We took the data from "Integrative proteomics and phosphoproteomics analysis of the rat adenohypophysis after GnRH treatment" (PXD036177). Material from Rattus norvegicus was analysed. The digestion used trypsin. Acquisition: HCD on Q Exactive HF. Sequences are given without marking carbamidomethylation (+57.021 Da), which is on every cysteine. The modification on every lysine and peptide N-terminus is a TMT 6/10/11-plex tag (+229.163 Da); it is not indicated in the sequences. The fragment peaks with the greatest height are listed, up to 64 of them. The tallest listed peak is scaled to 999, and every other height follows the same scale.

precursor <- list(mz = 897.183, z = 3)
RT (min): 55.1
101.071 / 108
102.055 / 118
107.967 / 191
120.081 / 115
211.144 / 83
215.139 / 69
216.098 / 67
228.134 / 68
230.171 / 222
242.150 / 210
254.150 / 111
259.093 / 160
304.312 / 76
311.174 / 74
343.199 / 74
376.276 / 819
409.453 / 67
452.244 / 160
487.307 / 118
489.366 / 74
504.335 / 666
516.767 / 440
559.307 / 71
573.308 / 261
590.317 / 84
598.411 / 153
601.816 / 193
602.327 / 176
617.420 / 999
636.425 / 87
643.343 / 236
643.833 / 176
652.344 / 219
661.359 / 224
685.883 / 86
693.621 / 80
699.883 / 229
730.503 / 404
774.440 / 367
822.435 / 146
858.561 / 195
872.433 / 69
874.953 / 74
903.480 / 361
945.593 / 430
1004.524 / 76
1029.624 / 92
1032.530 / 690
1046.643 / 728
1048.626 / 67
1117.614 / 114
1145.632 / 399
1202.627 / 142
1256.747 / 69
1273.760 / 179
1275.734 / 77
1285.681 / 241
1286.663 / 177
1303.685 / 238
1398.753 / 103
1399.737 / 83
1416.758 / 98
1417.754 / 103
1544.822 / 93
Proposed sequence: CLSALEELGTLQVTSQILQK, 0.99
Modified residues: only the fixed ones
Chemical formula: C112[13C]8H207N27[15N]2O37S
Cleavages seen: 16 of 19
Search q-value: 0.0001
Measured neutral mass: 2688.527 Da
Fragment annotation: 617.42 = y3 | 376.28 = y1 | 1046.64 = y7 | 1032.53 = b7 | 504.34 = y2 | 945.59 = y6 | 730.50 = y4 | 774.44 = b5 | 903.48 = b6 | 1285.68 = b10-H2O | 1303.69 = b10 | 643.34 = b4-H2O | 661.36 = b4 | 230.17 = whole tag | 242.15 = int LQ | 858.56 = y5 | 1273.76 = y9 | 259.09 = int EE | 1202.63 = b9 | 487.31 = y2-NH3 | 102.06 = imm. E | 101.07 = imm. Q | 1417.75 = b11 M+1 | 1398.75 = b11-H2O | 1416.76 = b11 | 1544.82 = b12 | 1029.62 = y7-NH3 | 590.32 = b3 | 1004.52 = a7 | 343.20 = int TLQ | 215.14 = int TL | 1256.75 = y9-NH3 | 228.13 = int QV | 216.10 = int SQ